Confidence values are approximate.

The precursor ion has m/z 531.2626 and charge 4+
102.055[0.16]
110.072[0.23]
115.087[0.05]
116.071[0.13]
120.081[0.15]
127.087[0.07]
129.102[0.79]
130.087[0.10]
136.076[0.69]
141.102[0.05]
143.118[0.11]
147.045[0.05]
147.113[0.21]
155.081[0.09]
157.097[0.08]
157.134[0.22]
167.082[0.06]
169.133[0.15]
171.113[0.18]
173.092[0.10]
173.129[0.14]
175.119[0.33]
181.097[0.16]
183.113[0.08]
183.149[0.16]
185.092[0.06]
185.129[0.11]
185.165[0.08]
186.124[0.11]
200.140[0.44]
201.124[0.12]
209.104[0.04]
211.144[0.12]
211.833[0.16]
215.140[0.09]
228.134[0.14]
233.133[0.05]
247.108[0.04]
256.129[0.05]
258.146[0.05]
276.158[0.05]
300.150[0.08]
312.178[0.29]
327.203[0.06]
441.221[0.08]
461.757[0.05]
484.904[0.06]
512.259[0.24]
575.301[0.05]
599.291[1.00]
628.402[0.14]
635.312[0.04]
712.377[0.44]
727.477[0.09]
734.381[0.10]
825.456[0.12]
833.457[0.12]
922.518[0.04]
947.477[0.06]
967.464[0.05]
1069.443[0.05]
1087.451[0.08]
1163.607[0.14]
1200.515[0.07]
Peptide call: LGNGFHAETESGPLISAEHR
Assignment confidence: fairly high, 90%
Competing matches: none in contention
Chemical formula: C91H140N28O31; Calculated monoisotopic mass: 2121.0239 Da; Matched intensity: 37%; Bond coverage: 9 of 19; Species: Bacillus subtilis; Observed mass: 2121.021 Da; Residues whose order the peaks leave open: L1-G2, N3-G12
Explained peaks:
y1 175.119
y2 312.178
y3 441.221
y4 512.259
y5 599.291
y5^2+ 300.150
y6 712.377
y7 825.456
y8 922.518
y8^2+ 461.757
b2 171.113
b12 1200.515
y18-H2O^2+ 967.464
a2 143.118
immonium E 102.055
immonium H 110.072
immonium F 120.081

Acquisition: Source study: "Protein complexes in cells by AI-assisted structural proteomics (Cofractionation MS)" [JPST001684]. Sample species: Bacillus subtilis subsp. subtilis str. 168. Experimental condition: strain: 168. The digestion used trypsin. What were the spectra measured on? Q Exactive.